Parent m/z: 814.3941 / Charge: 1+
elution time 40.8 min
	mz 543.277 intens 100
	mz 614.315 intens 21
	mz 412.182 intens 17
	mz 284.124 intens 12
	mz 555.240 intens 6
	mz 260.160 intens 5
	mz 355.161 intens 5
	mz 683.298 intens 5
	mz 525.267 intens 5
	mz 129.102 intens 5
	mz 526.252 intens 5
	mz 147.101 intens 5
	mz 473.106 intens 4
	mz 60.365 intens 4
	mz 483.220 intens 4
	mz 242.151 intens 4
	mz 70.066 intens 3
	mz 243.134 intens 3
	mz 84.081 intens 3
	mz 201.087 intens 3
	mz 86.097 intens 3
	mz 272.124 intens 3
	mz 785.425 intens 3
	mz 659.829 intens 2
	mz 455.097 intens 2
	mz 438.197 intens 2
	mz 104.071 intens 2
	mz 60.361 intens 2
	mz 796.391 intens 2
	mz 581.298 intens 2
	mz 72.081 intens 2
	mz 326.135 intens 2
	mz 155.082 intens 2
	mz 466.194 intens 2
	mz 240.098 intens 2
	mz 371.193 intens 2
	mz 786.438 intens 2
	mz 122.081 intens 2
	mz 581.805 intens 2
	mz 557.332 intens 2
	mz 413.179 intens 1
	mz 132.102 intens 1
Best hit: AEAPGEQL (prob. 98%)
Modified residues: none | Chemical formula: C34H55N9O14 | Matched intensity: 76% | Bonds covered: 4 of 7 | Residues the ladder does not order: A1-E2, P4-E6
Peak identities:
mz,ion
70.066,immonium P
86.097,immonium L/I
132.102,y1
155.082,int PG
201.087,b2
242.151,y2-H2O
260.160,y2
272.124,b3
284.124,int PGE
355.161,int EAPG
371.193,y3-H2O
412.182,int PGEQ
525.267,y5-H2O
526.252,y5-NH3
543.277,y5
555.240,b6
614.315,y6
683.298,b7

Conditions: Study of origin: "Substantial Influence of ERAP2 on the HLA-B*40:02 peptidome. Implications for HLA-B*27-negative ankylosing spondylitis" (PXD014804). Taxon: Homo sapiens. Experimental condition: strain: HMy2.C1R transfected with HLA-B*40:02; material: B lymphoblastoid cells; extract: HLA class I-bound peptides (W6/32 immunoaffinity, acid elution). The samples were not digested with a protease. The fragmentation method was HCD, and the measurements were made on Q Exactive.